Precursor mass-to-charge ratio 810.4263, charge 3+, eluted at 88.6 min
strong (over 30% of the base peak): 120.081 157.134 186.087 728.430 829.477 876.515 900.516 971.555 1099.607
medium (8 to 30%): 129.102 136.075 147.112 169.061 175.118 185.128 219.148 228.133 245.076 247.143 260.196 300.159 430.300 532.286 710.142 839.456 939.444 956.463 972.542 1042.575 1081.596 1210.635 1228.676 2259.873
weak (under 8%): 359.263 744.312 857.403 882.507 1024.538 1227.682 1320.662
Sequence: ANLDSDQLVFVQGAAATPTELLR (99%)
Calculated monoisotopic mass: 2428.2598 Da; Explained intensity: 71%; Bonds covered: 12 of 22; Source protein: Uncharacterized protein LOC409180 isoform X1 (LOC409180, A0A7M7IMH5); Position in protein: 61-83; Observed mass: 2428.257 Da; Order not fixed by the main ion series: A1-N2, L3-Q7, F10-V11, P18-L22
Annotated peaks: imm. F = 120.081; b2-NH3 = 169.061; y1 = 175.118; b2 = 186.087; int. VF-CO = 219.148; int. NL = 228.133; int. VF = 247.143; y6 = 728.430; b7 = 744.312; y7 = 829.477; b8 = 857.403; y8-H2O = 882.507; y8 = 900.516; b9-NH3 = 939.444; b9 = 956.463; y9 = 971.555; y10 = 1042.575; y11-H2O = 1081.596; y11 = 1099.607; y12-NH3 = 1210.635; y12 = 1227.682; y12 13C = 1228.676

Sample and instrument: This one is from Apis mellifera. Peptides were generated by digestion with trypsin. Data were collected on Q Exactive.